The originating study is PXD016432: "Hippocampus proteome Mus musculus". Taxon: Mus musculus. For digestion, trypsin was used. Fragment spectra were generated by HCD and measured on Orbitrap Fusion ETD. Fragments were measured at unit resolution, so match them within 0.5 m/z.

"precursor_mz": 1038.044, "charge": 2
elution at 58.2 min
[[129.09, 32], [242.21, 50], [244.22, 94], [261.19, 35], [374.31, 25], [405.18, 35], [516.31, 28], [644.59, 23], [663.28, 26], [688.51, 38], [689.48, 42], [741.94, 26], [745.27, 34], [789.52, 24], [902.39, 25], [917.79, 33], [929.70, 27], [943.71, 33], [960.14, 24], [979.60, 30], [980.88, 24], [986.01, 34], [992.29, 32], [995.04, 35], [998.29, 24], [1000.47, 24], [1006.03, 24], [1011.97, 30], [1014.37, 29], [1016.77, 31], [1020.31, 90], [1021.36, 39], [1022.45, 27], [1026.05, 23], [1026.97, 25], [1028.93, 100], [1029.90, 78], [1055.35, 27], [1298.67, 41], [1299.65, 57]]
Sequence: [+43.0058]-VVYSTLAGEQYHEVLVPK
Certainty: very low
Close rivals: none found
Neutral mass: 2074.073 Da
Matched peaks: [(129.09, "y1-H2O"), (242.21, "b2"), (244.22, "y2"), (405.18, "b3"), (688.51, "b6-H2O"), (741.94, "y13++"), (917.79, "y16++"), (1028.93, "precursor-H2O++"), (1298.67, "y11")]